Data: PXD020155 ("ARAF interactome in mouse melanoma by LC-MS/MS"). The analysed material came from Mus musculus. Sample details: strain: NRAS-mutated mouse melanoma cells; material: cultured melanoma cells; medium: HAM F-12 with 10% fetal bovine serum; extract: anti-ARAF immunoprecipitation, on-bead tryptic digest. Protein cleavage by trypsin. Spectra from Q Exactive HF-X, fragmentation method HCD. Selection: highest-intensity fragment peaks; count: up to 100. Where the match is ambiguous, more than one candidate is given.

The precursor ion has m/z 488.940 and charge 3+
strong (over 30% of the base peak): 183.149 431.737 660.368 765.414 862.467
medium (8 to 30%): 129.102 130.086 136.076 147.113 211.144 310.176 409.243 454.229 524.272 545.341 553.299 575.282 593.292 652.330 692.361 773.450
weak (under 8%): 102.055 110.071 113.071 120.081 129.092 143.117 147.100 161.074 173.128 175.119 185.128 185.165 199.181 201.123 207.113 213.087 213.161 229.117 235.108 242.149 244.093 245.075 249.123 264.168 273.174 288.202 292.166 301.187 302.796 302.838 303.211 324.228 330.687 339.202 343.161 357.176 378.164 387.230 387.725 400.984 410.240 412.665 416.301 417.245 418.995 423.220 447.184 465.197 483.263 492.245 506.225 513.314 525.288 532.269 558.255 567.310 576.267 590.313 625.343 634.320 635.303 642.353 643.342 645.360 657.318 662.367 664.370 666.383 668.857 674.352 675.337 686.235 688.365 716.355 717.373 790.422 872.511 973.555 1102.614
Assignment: KSFETVLDEIRK - 99%
Modifications: none | Chemical formula: C65H109N17O21 | Monoisotopic mass: 1463.7984 Da | Protein's organism: Mus musculus | Measured neutral mass: 1463.798 Da | Order taken from the database: none
Fragment annotation: imm. E at 102.055, imm. F at 120.081, y1-H2O at 129.102, y1-NH3 at 130.086, y1 at 147.113, y4-H2O^2 at 264.168, y4^2 at 273.174, y2 at 303.211, y5^2 at 330.687, FET internal at 378.164, y6^2 at 387.230, y3 at 416.301, SFET internal at 465.197, prec-NH3^3 at 483.263, b4 at 492.245, y4 at 545.341, b5-H2O at 575.282, b5-NH3 at 576.267, b5 at 593.292, y10^2 at 625.343, y5-H2O at 642.353, y5-NH3 at 643.342, y5 at 660.368, a6 at 664.370, y11^2 at 668.857, b6-H2O at 674.352, b6-NH3 at 675.337, b6 at 692.361, y6 at 773.450, y7 at 872.511, y9 at 1102.614